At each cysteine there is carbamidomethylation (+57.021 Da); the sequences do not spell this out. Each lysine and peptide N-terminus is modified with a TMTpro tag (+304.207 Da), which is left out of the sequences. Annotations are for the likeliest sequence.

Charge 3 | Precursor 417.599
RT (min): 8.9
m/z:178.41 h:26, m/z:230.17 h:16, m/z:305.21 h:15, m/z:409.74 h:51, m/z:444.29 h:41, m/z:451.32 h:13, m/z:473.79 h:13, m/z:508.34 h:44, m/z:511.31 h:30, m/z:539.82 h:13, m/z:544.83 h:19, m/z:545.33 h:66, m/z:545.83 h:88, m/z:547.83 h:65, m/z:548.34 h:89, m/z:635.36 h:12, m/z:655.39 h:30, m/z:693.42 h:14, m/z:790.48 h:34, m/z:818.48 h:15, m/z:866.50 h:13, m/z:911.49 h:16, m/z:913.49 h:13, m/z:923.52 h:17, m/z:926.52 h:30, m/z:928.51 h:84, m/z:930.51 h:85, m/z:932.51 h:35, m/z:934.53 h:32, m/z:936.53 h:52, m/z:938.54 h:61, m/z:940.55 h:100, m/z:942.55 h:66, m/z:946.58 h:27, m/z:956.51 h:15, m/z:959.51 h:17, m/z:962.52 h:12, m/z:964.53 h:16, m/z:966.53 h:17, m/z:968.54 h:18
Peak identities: y1 +K at 451.32, y2 +G at 508.34, y5 +GGA at 693.42, y6 +P at 790.48, b4-NH3 at 655.39, intact tag at 305.21
Peptide call: RPGGAGK [high]
Calculated monoisotopic mass: 1249.7752 Da; Cleavages seen: 4 of 6; Protein match: Ribosome quality control complex subunit TCF25 (TCF25, Q9BQ70); Protein positions: 47-53; Protein's organism: Homo sapiens

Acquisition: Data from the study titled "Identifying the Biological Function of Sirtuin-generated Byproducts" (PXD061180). The sample is from Homo sapiens. Experimental condition: strain: HCT116; material: cell lysate; extract: soluble fraction after 48-58 °C heat gradient; multiplexed treatments: water control, O-acetyl-ADP-ribose, ADP-ribose, nicotinamide, NAD, AMP (1 mM each). Proteins were subjected to digestion with trypsin. Acquisition: HCD on Orbitrap Fusion Lumos.